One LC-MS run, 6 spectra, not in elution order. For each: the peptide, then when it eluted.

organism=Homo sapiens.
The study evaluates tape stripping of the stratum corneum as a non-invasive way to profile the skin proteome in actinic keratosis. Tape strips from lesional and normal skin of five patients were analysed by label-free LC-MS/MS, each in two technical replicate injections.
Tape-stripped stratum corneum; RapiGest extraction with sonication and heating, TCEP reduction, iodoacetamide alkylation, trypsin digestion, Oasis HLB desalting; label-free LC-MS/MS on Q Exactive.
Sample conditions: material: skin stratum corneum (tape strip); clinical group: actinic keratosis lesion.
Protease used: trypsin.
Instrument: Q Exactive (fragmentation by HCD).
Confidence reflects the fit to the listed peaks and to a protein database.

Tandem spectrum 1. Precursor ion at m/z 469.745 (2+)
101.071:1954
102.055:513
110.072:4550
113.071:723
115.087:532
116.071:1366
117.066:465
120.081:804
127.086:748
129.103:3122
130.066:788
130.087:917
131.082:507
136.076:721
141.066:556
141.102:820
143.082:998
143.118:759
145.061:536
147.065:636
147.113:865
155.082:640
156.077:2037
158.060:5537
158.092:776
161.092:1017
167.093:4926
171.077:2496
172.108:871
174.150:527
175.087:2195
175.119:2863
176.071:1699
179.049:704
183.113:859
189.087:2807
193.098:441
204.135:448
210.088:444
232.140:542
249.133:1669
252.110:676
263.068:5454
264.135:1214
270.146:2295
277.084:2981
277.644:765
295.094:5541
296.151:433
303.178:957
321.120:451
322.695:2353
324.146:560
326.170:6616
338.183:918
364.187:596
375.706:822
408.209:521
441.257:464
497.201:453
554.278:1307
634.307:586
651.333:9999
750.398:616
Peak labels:
ion	m/z
y(1)	175.119
y(2)	232.140
y(3)	303.178
y(4)++	249.133
y(5)	554.278
y(5)++	277.644
y(6)	651.333
y(6)++	326.170
y(7)	750.398
y(7)++	375.706
b(2)	189.087
y(1)-NH3	158.092
y(6)-NH3	634.307
b(2)-H2O	171.077
b(3)-H2O	270.146
a(2)	161.092
imm H	110.072
Proposed sequence: STVPGH[+57.0215]AGR
Assignment confidence: 90%
Retention time: 36.5 min

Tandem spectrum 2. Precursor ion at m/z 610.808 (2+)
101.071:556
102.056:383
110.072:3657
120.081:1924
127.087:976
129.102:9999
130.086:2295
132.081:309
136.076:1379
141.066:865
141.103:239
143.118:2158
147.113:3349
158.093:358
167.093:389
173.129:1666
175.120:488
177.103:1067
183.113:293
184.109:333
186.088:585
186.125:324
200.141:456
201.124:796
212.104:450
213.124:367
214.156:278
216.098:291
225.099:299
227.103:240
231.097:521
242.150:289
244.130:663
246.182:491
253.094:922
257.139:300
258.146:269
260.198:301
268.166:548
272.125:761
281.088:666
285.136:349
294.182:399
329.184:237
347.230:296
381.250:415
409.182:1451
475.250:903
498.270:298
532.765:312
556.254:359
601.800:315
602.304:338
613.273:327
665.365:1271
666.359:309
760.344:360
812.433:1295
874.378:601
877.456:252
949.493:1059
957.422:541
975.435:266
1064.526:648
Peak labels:
ion	m/z
y(1)	147.113
y(2)	246.182
y(3)	347.230
y(6)	665.365
y(7)	812.433
y(8)	949.493
y(8)++	475.250
y(9)	1064.526
y(9)++	532.765
b(2)	272.125
b(3)	409.182
b(4)	556.254
b(5)	613.273
b(6)	760.344
b(7)	874.378
b(8)	975.435
y(1)-NH3	130.086
b(8)-H2O	957.422
a(1)	129.102
a(2)	244.130
prec-H2O++	601.800
int. TV-CO	173.129
int. TV-H2O	183.113
int. TV	201.124
int. NT	216.098
int. DH-CO	225.099
int. DH	253.094
int. HF-CO	257.139
int. HF	285.136
imm H	110.072
imm F	120.081
prec-H2O++ M+1	602.304
Proposed sequence: [+57.0215]-VDHFGFNTVK
Assignment confidence: 85%
Retention time: 77.6 min

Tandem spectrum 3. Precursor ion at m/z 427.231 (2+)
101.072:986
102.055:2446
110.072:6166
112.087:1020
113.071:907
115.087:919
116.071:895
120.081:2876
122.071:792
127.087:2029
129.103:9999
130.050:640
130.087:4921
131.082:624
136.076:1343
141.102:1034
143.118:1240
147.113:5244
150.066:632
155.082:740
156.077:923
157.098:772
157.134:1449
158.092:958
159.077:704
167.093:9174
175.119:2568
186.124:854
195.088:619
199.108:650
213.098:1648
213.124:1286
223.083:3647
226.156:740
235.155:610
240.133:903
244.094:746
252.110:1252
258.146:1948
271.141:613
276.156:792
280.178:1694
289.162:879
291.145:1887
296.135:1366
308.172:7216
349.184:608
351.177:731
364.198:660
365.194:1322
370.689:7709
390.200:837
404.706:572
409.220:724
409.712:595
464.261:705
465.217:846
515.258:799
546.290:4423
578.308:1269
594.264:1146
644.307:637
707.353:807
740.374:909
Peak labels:
ion	m/z
y(1)	147.113
y(2)	276.156
y(3)	390.200
y(5)	546.290
y(6)	740.374
y(6)++	370.689
b(2)	308.172
b(3)	365.194
b(4)	464.261
b(5)	578.308
b(6)	707.353
y(1)-H2O	129.103
y(1)-NH3	130.087
y(2)-H2O	258.146
a(2)	280.178
int. GVN	271.141
int. H[+57.0215]GV	351.177
imm E	102.055
imm H	110.072
Proposed sequence: IH[+57.0215]GVNEK
Assignment confidence: 90%
Retention time: 39.2 min

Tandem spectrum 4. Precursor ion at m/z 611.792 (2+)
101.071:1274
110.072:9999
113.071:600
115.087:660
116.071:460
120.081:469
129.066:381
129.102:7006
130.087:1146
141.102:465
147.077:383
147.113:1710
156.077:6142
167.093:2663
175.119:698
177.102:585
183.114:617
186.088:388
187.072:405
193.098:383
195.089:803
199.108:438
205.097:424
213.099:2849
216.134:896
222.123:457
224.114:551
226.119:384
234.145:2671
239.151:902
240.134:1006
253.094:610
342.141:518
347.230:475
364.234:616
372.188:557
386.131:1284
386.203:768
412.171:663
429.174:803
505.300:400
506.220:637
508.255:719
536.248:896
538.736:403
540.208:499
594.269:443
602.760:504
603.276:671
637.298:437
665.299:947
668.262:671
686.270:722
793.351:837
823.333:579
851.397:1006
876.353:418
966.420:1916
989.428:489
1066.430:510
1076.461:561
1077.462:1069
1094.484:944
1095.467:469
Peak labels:
ion	m/z
y(1)	147.113
y(2)	234.145
y(3)	347.230
y(5)	505.300
y(8)	851.397
y(9)	966.420
y(10)	1094.484
b(3)	372.188
b(8)	876.353
b(9)	989.428
b(10)	1076.461
b(10)++	538.736
y(1)-H2O	129.102
y(1)-NH3	130.087
y(2)-H2O	216.134
y(10)-NH3	1077.462
b(2)-H2O	239.151
b(2)-NH3	240.134
prec-NH3++	603.276
imm Q	101.071
Proposed sequence: KQDGEC[+57.0215]GTLSK
Assignment confidence: 99%
Retention time: 38.7 min

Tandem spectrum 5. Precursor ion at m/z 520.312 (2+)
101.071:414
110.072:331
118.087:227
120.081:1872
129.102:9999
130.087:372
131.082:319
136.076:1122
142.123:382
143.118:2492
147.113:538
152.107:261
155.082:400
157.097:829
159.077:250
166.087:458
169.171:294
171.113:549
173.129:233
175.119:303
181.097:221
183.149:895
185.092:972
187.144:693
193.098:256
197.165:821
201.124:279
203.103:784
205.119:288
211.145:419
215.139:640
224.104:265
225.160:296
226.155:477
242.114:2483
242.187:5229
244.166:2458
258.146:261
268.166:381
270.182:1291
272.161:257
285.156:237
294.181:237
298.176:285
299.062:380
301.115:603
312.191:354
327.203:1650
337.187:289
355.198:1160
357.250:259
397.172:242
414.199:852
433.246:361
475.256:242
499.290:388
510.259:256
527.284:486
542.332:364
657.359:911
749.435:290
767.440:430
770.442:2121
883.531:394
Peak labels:
ion	m/z
y(1)	147.113
y(2)	244.166
y(3)	357.250
y(6)	657.359
y(7)	770.442
y(8)	883.531
b(1)	157.097
b(2)	270.182
y(1)-NH3	130.087
y(2)-H2O	226.155
a(1)	129.102
a(2)	242.187
int. LG-CO	143.118
int. LG	171.113
int. LP-CO	183.149
int. LP	211.145
int. LGN	285.156
int. GNE	301.115
int. LGNE	414.199
Proposed sequence: [+57.0215]-VILGNELPK
Assignment confidence: 90%
Retention time: 87.4 min

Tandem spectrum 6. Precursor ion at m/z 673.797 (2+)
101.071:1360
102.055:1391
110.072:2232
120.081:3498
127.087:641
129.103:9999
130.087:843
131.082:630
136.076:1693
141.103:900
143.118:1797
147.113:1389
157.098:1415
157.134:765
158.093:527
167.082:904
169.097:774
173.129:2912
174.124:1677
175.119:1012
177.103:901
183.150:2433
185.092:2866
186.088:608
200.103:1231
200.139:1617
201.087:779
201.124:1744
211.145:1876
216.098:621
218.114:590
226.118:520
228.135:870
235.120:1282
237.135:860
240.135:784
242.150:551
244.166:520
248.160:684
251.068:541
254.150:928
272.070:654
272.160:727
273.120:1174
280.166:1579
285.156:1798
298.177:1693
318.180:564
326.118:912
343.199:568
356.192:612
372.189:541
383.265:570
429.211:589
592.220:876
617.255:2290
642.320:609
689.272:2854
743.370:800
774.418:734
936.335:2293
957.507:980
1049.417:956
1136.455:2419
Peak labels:
ion	m/z
y(2)	326.118
y(4)	592.220
y(5)	689.272
y(7)	936.335
y(8)	1049.417
y(9)	1136.455
y(10)++	617.255
b(2)	211.145
b(3)	298.177
b(3)-H2O	280.166
a(2)	183.150
imm E	102.055
imm H	110.072
imm F	120.081
Proposed sequence: LPSISC[+57.0215]PHEC[+57.0215]F
Assignment confidence: 99%
Retention time: 91.5 min